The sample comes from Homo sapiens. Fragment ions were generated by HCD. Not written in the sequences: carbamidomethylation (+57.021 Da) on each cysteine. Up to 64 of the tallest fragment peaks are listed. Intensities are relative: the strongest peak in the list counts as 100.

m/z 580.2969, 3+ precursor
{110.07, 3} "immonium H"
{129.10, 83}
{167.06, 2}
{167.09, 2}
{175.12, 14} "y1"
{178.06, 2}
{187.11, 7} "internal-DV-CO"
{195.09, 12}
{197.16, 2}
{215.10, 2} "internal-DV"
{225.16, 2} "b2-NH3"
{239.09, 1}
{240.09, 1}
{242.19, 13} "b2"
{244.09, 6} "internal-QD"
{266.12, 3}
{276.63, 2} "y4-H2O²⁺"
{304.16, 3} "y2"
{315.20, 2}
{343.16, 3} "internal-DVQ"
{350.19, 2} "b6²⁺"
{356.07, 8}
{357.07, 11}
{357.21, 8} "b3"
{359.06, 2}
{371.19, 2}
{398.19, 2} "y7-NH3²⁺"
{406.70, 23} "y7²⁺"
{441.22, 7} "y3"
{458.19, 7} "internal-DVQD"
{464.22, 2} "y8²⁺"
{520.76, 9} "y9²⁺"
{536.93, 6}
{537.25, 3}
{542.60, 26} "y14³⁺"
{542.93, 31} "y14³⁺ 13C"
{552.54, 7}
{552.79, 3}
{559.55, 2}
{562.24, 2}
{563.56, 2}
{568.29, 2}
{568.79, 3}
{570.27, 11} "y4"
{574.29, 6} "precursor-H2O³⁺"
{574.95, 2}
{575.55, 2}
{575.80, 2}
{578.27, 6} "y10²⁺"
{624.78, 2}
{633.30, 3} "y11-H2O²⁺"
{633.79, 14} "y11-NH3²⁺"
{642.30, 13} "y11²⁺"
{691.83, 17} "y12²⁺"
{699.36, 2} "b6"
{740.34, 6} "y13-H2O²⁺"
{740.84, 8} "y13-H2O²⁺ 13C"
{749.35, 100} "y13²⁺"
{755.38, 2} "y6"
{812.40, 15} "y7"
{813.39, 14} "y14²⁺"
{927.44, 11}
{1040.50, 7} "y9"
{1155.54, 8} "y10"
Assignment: LKDVQDLDGGKEHER, 99%
Formula: C72H119N23O27; Cleavages seen: 13 of 14; Species: Homo sapiens